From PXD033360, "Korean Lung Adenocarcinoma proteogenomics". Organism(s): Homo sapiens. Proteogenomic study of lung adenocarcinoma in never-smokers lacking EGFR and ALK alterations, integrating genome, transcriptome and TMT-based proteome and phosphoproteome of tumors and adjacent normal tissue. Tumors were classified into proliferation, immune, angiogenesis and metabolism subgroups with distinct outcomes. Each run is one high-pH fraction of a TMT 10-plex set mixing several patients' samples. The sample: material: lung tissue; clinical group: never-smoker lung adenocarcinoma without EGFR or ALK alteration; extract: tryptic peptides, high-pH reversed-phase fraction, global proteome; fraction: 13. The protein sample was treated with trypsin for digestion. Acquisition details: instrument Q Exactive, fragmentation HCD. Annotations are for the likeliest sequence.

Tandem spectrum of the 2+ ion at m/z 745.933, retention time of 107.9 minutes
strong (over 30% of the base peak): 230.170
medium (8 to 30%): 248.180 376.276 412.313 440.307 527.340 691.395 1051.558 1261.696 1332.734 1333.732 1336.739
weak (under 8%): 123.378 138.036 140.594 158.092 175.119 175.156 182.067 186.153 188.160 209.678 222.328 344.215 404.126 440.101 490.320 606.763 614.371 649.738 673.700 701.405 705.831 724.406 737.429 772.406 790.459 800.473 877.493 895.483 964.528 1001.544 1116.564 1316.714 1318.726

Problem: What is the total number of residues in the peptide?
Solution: 10 residues.

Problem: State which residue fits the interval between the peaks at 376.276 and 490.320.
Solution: Measured gap 114.044 versus residue mass 114.043: a match to asparagine (N).

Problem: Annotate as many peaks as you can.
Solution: 230.17: cleaved tag | 376.28: y1 | 412.31: a2 | 440.31: b2 | 490.32: y2 | 527.34: b3 | 614.37: b4 | 691.40: y4 | 701.41: b5 | 790.46: y5 | 800.47: b6 | 877.49: y6 | 964.53: y7 | 1001.54: b8 | 1051.56: y8

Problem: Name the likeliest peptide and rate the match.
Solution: [+229.1629]-PLSSSVSNNK[+229.1629], secure

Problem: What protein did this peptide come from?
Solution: YTH domain-containing protein 1 (YTHDC1, Q96MU7), residues 73 to 82.